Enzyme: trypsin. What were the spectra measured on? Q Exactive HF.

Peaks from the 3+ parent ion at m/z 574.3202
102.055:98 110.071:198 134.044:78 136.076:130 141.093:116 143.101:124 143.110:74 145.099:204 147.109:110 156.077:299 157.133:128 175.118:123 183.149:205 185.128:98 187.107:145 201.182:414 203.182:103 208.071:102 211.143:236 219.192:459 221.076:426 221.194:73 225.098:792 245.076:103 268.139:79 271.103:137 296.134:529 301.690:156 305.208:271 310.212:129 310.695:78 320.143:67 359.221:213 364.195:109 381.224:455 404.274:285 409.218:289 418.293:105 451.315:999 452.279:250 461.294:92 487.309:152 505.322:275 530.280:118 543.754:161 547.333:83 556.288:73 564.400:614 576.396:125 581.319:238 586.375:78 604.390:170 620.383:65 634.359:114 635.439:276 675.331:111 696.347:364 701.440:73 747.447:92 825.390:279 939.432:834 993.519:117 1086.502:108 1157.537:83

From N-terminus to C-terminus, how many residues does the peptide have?
Its length is 9 residues.

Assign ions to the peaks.
451.315,y1+ +K[+304.2054]
564.400,y2+ +L
635.439,y3+ +A
452.279,b1+ +[+304.2054]-F
581.319,b2+ +E
696.347,b3+ +D
825.390,b4+ +E
939.432,b5+ +N
1086.502,b6+ +F
1157.537,b7+ +A
102.055,imm. E

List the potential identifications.
- [+304.2054]-FEDENFALK[+304.2054] (very strong)

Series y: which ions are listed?
y1, y2 and y3.

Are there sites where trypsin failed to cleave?
No, none.

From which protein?
Peptidyl-prolyl cis-trans isomerase (C7M84_014842, G5D053), residues 83 to 91.

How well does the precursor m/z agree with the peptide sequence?
The m/z should be 574.3170 in theory, so the error is +5.5 ppm.